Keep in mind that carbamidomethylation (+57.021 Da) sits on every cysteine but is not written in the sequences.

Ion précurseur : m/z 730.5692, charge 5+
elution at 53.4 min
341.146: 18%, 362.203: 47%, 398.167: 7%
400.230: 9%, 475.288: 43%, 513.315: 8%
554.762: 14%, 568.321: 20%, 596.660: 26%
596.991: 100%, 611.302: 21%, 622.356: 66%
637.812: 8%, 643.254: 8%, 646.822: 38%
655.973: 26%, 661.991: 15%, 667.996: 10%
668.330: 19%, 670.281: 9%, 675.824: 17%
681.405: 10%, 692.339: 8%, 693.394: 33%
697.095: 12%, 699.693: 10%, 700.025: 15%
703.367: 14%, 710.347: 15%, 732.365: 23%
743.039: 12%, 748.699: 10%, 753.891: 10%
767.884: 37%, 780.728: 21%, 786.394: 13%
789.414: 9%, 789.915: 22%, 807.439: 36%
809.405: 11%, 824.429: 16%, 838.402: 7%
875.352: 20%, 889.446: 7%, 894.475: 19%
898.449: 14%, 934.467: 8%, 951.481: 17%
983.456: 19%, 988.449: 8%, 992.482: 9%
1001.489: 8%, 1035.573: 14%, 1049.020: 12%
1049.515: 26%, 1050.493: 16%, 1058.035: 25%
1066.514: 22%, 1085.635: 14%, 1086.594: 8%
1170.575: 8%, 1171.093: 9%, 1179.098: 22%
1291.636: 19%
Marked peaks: 341.146 = internal PQD, 362.203 = y(3), 398.167 = internal PQDG, 475.288 = y(4), 622.356 = y(5), 637.812 = y(12)-17^2+, 675.824 = b(12)^2+, 693.394 = y(6), 732.365 = b(13)^2+, 748.699 = b(21)^3+, 767.884 = b(14)^2+, 786.394 = b(22)^3+, 789.414 = y(7)-18, 807.439 = y(7), 824.429 = b(15)^2+, 894.475 = y(8), 934.467 = y(9)-17, 951.481 = y(9), 992.482 = y(19)-17^2+, 1001.489 = b(19)-18^2+, 1049.020 = y(20)-17^2+, 1049.515 = y(20)-17^2+ iso1, 1066.514 = y(10), 1170.575 = b(22)-17^2+, 1179.098 = b(22)^2+, 1291.636 = y(12)
Likeliest peptide: LEPTQGHRTSENLALTGVDHSLPQDGSNAFISQK at M+1 (confidence 90%)
Modified residues: none; Formula: C155H247N47O55; Theoretical neutral mass: 3646.7976 Da; Share of listed intensity explained: 46%; Backbone bonds with an ion: 14 of 33; Residues whose order the peaks leave open: L1-N12, T16-S21, P23-Q24, S32-K34

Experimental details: The material is from Homo sapiens. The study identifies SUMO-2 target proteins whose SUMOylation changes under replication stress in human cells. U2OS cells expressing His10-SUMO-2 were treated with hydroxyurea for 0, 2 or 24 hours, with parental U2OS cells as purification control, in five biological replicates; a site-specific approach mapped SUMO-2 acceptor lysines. Conditions of this sample: strain: U2OS; treatment: hydroxyurea; time: 24 h; extract: His10-SUMO-2 conjugate purification (denaturing). Digestion enzyme: trypsin. Ions fragmented via HCD.